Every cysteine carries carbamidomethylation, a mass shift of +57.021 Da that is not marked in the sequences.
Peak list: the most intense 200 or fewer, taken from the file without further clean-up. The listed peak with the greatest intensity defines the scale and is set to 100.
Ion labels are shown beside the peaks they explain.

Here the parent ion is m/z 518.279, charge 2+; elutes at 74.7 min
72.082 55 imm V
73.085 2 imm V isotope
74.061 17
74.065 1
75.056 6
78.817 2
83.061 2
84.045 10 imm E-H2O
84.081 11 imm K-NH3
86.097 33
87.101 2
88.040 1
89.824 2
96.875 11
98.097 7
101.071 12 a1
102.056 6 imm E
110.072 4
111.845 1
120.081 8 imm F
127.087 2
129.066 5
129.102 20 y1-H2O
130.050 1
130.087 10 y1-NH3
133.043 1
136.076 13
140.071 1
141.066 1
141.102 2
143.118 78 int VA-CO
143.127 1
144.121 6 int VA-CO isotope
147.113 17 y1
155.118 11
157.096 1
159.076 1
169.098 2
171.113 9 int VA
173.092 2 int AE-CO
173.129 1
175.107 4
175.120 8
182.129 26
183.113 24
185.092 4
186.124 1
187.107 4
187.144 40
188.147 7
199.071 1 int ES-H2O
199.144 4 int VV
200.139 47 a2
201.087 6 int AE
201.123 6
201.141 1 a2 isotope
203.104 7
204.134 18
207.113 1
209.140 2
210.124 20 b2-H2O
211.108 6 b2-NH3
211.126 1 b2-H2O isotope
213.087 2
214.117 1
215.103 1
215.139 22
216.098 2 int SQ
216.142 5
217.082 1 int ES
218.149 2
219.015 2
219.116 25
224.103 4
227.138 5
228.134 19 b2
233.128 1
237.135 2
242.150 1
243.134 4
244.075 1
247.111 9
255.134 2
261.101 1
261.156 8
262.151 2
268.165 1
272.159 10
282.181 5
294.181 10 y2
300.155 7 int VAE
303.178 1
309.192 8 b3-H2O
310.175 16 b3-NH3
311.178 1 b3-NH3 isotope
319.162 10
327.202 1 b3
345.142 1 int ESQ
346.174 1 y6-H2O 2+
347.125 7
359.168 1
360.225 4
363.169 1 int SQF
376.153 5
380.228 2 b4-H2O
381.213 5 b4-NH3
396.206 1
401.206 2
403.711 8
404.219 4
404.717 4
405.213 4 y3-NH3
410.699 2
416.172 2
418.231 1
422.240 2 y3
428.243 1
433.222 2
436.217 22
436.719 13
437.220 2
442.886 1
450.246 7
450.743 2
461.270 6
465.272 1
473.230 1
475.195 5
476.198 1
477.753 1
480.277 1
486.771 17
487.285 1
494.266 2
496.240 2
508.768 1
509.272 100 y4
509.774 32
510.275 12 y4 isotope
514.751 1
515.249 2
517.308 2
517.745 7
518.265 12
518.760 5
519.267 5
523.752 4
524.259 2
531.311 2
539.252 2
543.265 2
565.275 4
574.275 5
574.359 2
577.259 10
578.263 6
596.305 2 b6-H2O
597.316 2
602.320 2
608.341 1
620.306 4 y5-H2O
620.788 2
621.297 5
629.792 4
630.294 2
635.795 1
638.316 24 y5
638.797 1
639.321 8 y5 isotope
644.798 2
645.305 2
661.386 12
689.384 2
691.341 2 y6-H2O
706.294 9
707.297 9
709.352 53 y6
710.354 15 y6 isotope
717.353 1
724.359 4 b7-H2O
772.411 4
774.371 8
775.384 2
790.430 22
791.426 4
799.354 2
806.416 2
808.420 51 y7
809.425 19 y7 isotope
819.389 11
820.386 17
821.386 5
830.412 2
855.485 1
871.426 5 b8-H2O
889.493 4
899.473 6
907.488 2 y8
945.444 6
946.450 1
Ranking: {"QVVAESQFK": "99%"}
Mods: none; Elemental formula: C46H74N12O15; Monoisotopic mass: 1034.5397 Da; Intensity explained: 47%; Bonds covered: 8 of 8; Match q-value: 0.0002; Neutral mass: 1034.543 Da

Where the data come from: The sample: organism: Synechococcus; treatment: cyanophage infection. Proteolysis: trypsin. Instrument = Q Exactive; fragmentation = HCD.